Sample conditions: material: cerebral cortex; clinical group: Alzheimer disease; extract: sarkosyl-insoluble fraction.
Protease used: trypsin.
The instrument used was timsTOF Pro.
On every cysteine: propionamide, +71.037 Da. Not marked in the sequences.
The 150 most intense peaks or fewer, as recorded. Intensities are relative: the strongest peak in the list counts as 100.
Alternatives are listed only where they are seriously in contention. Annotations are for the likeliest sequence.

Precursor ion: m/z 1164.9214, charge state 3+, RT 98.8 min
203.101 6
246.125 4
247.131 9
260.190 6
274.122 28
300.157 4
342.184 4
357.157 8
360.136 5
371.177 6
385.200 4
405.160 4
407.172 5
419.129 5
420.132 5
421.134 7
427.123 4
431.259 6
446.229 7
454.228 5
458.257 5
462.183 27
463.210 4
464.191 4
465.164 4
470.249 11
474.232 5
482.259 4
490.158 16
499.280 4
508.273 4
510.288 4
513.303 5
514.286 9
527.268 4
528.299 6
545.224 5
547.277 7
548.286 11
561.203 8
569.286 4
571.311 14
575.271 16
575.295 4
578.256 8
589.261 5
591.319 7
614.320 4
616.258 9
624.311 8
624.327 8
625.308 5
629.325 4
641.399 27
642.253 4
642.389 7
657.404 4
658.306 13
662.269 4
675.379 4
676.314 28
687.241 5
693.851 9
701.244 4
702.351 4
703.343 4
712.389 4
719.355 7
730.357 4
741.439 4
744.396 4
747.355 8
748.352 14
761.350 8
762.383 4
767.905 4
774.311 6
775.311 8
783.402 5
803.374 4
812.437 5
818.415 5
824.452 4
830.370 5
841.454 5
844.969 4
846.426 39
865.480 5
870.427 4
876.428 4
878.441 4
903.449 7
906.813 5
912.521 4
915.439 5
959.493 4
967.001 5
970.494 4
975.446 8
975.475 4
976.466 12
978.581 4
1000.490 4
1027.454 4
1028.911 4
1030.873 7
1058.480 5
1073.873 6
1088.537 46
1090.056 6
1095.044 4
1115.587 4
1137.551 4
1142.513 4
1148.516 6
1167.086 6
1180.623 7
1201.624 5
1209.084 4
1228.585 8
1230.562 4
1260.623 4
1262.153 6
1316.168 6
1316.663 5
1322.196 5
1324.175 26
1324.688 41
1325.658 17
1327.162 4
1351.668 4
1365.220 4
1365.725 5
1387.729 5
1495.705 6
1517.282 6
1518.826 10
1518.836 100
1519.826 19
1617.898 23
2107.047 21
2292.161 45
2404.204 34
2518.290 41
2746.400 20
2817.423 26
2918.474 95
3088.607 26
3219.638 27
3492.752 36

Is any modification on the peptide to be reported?
No, none.

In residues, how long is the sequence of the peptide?
Residues: 33.

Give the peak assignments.
* 641.399 = y6
* 865.480 = y8 +SH
* 978.581 = y9 +L
* 1180.623 = y11 +DS
* 1518.826 = y15
* 1617.898 = y16 +V
* 844.969 = y17++ +A
* 967.001 = y19++ +DE
* 2107.047 = y20 +C
* 2292.161 = y22 +NA
* 2518.290 = y24 +IL
* 1324.175 = y25++ +E
* 2746.400 = y26 +V
* 2817.423 = y27 +A
* 2918.474 = y28 +T
* 3088.607 = y30 +GI
* 3219.638 = y31 +M
* 274.122 = b2 +CV
* 405.160 = b3 +M
* 462.183 = b4 +G
* 575.271 = b5 +I
* 676.314 = b6 +T
* 747.355 = b7 +A
* 846.426 = b8 +V
* 975.475 = b9 +E
* 1088.537 = b10 +I
* 1201.624 = b11 +L
* 1137.551 = y22-H2O++
* 658.306 = b6-H2O
* 246.125 = a2
* 719.355 = a7
* 3492.752 = p
* 300.157 = int(AVE)
* 360.136 = int(NAC)
* 454.228 = int(PAAVD)
* 490.158 = int(ACDE)

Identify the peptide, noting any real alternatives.
CVMGITAVEILNACDEAVPAAVDSLSHPAVNLK
Match confidence: 0.99

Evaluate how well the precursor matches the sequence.
Against the calculated m/z of 1164.9227, the error is -1.1 ppm.

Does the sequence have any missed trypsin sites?
No site was missed.

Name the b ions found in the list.
b2, b3, b4, b5, b6, b7, b8, b9, b10 and b11.

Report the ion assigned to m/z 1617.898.
That's y16 at m/z 1617.898, in other words the last 16 residues (VPAAVDSLSHPAVNLK), charge 1+.